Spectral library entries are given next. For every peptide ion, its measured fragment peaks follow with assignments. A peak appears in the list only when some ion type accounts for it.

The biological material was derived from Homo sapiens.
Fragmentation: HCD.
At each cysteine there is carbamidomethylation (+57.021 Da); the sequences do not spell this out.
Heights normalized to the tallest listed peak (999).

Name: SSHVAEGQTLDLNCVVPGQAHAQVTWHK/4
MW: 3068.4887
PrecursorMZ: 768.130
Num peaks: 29
110.071 248 immonium H
129.102 97 y(1)-H2O
147.113 148 y(1)
201.123 164 internal VT
229.119 113 internal LD
232.111 192 internal CV-CO
260.107 140 internal CV
275.081 137 internal NC
283.140 143 internal PGQ
284.171 222 y(2)
312.130 286 b(3)
330.167 122 internal TLD
354.178 128 internal PGQA
374.149 198 internal NCV
411.199 217 b(4)
449.206 94 b(9)++
482.236 189 b(5)
611.278 252 b(6)
668.297 115 b(7)
671.340 147 y(12)-H2O++
680.347 999 y(12)++
729.883 293 y(13)++
779.412 98 y(14)++
796.358 221 b(8)
798.422 95 y(6)
897.399 124 b(9)
1006.520 180 y(8)
1125.514 240 b(11)
1359.689 491 y(12)
How sure: 99%

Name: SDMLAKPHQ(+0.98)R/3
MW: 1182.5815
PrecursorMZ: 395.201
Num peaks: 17
110.072 277 immonium H
175.071 176 a(2)
175.119 165 y(1)
200.139 155 internal AK
203.066 204 b(2)
217.137 181 internal ML-CO
245.131 75 internal ML
269.640 147 y(4)++
333.687 127 y(5)++
369.206 142 y(6)++
425.748 262 y(7)++
441.218 67 y(3)
491.268 243 y(8)++
538.273 999 y(4)
548.781 71 y(9)++
666.367 130 y(5)
737.405 228 y(6)
How sure: 99%

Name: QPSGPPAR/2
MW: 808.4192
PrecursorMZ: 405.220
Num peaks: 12
158.094 106 y(1)-NH3
175.121 857 y(1)
198.126 162 a(2)
208.110 101 b(2)-H2O
220.636 128 y(4)++
226.121 734 b(2)
343.212 733 y(3)
440.267 233 y(4)
497.288 325 y(5)
584.320 201 y(6)
663.362 207 y(7)-H2O
681.375 999 y(7)
How sure: 99%